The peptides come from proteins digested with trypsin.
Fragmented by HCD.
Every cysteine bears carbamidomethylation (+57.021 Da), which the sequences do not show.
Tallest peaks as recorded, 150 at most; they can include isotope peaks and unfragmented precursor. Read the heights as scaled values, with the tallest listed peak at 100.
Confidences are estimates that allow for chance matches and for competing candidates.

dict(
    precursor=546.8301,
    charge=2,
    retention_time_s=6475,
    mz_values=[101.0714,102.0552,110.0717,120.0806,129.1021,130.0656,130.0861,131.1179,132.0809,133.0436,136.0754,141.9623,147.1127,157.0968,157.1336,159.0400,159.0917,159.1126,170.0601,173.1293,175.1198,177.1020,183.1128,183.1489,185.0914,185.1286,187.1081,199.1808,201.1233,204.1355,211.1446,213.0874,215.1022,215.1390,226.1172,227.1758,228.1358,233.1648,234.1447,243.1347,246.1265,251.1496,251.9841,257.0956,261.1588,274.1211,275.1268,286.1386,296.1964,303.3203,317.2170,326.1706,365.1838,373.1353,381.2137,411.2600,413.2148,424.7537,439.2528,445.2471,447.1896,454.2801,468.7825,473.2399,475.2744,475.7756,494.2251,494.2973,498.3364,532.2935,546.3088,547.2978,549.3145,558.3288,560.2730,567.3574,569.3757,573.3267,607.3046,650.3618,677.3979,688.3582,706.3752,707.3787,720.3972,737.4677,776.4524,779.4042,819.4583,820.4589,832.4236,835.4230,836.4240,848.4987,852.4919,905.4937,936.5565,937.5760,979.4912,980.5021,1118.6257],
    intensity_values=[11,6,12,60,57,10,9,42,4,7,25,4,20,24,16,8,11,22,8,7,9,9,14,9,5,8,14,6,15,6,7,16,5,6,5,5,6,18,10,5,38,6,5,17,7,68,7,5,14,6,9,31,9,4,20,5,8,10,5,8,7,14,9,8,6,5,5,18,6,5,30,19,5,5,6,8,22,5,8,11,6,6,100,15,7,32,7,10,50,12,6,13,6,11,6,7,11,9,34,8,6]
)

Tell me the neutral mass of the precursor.
From (m/z − 1.00728) × 2 we get 1091.646 Da.

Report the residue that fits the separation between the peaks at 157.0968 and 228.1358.
That is a gap of 71.0390, so it matches alanine (A) (residue mass 71.0371).

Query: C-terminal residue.
Lysine, symbol K.

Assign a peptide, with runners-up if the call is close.
(+43.01)-LAQGLLHLGK
Estimated probability: 90%

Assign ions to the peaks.
ion	m/z
a1	129.10
y7	737.47
b1	157.10
y1	147.11
y2-NH3	187.11
y4	454.28
immonium H	110.07
immonium Q	101.07
y9	936.56
y8-NH3	848.50
y8-NH3++	424.75
y3	317.22
y1-NH3	130.09
y9++	468.78
y5	567.36
b4	413.21
b7	776.45
b2	228.14
y2	204.14

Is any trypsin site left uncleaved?
Missed sites: 0.